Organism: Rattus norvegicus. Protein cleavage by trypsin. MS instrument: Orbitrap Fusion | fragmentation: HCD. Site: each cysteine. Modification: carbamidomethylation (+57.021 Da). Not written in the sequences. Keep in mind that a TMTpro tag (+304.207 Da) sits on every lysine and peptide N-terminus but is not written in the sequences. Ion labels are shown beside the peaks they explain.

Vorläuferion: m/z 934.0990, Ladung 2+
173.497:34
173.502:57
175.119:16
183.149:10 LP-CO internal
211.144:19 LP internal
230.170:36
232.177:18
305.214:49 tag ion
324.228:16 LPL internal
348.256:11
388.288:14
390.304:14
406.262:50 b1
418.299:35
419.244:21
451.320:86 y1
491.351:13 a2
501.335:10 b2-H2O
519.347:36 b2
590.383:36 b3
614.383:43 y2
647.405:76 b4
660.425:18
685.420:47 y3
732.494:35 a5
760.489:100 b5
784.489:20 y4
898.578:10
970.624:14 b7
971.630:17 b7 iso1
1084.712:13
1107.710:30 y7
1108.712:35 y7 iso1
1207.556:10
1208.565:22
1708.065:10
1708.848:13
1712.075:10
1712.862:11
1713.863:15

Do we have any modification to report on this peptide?
The answer is no.

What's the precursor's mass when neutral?
In daltons, 1866.183, from (m/z − 1.00728) × 2.

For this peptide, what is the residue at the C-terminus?
It is lysine (K).

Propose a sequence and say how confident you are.
  TLAGLPLLVAYK (secure, 99%)

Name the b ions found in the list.
b1, b2, b3, b4, b5 and b7.